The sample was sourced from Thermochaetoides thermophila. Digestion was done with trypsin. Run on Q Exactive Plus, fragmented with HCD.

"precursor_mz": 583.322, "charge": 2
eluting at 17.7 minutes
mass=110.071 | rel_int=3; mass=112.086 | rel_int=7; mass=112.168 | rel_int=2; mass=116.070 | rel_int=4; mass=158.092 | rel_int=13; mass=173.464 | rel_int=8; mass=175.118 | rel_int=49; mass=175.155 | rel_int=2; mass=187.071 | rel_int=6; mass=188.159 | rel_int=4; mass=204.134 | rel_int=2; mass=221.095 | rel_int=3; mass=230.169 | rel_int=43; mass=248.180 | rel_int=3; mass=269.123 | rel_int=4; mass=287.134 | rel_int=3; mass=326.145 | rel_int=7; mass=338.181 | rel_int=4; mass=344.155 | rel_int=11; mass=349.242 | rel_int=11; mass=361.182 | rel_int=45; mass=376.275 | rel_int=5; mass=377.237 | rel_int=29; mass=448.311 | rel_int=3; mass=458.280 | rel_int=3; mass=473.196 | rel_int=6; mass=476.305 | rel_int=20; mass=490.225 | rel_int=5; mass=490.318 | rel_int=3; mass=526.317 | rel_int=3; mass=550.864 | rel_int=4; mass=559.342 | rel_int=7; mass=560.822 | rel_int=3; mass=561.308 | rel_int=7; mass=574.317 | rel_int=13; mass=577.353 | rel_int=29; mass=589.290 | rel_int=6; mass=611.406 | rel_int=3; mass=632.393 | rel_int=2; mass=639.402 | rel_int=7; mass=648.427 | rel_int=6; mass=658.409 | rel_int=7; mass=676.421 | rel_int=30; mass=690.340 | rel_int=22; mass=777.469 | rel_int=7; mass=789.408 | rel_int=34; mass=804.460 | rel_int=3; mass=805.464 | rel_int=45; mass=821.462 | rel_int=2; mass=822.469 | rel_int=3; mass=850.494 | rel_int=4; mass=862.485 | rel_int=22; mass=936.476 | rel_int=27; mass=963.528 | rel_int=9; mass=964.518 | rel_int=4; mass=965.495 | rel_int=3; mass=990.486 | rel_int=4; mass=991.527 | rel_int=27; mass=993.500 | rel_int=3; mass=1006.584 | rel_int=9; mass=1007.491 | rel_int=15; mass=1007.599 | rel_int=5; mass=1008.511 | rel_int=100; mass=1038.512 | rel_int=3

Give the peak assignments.
175.118 y1, 361.182 y3, 490.225 y4, 589.290 y5, 690.340 y6, 789.408 y7, 377.237 b1, 476.305 b2, 577.353 b3, 676.421 b4, 805.464 b5, 862.485 b6, 991.527 b7, 158.092 y1-NH3, 287.134 y2-NH3, 344.155 y3-NH3, 473.196 y4-NH3, 559.342 b3-H2O, 658.409 b4-H2O, 349.242 a1, 448.311 a2, 648.427 a4, 777.469 a5, 963.528 a7, 574.317 precursor-H2O++, 187.071 internal EG, 112.086 Imm-R-NH3, 230.169 whole tag

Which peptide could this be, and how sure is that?
[TMT6plex]-FVTVEGER (confidence 0.99)